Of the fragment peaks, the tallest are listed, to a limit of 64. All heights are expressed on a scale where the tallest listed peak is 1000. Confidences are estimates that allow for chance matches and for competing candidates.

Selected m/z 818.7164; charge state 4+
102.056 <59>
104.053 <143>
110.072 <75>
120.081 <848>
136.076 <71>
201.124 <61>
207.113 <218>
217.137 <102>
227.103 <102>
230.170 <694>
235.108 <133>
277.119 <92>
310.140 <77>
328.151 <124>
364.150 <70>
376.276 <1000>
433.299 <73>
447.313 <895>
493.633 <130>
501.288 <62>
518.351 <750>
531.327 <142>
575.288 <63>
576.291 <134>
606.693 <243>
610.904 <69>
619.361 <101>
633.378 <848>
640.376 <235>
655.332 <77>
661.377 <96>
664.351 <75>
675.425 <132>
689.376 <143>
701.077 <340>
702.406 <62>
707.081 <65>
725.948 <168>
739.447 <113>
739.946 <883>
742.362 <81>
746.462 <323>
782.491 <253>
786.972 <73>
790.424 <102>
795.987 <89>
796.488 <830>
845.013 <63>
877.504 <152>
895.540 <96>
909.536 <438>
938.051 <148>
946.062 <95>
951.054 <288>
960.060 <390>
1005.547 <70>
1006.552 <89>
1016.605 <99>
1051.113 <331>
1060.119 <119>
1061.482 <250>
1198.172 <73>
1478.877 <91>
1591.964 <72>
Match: (+229.16)-FK(+229.16)K(+229.16)EEEIPETISFEMLDAAK(+229.16)
Posterior probability: 99%
Other candidates: nothing close
PTMs: a TMT 6/10/11-plex tag on the N-terminus, a TMT 6/10/11-plex tag on K2, a TMT 6/10/11-plex tag on K3 and a TMT 6/10/11-plex tag on K20
Molecular formula: C138[13C]16H247N27[15N]4O43S
Error: +4.0 ppm
Explained intensity: 79%
Backbone bonds with an ion: 16 of 19
Source protein: Protein FAM162A (Fam162a, Q9D6U8)
Protein positions: 78-97
Organism: Mus musculus
Measured neutral mass: 3270.836 Da
Order not fixed by the main ion series: F1-E4
Identified fragments:
102.056 → immonium E
104.053 → immonium M
120.081 → immonium F
201.124 → int IS
207.113 → int SF-CO
227.103 → int PE
230.170 → intact tag
235.108 → int SF
277.119 → int FE
310.140 → int PET-H2O
328.151 → int PET
364.150 → int SFE
376.276 → y1
447.313 → y2
493.633 → b6³⁺
518.351 → y3
531.327 → b7³⁺
606.693 → b9³⁺
610.904 → b4²⁺
633.378 → y4
640.376 → b10³⁺
675.425 → b5²⁺
707.081 → b12³⁺
739.946 → b6²⁺
746.462 → y5
796.488 → b7²⁺
845.013 → b8²⁺
877.504 → y6
909.536 → b9²⁺
951.054 → b10-H2O²⁺
960.060 → b10²⁺
1006.552 → y7
1016.605 → b11²⁺
1051.113 → b12-H2O²⁺
1060.119 → b12²⁺
1198.172 → b14²⁺
1478.877 → b6
1591.964 → b7

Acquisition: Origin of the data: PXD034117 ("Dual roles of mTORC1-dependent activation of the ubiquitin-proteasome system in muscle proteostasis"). organism=Mus musculus. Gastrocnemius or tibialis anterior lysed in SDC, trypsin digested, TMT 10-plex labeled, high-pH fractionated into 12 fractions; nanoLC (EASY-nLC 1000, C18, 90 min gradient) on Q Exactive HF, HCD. Protease for the digest: trypsin. Instrument of acquisition: Q Exactive HF.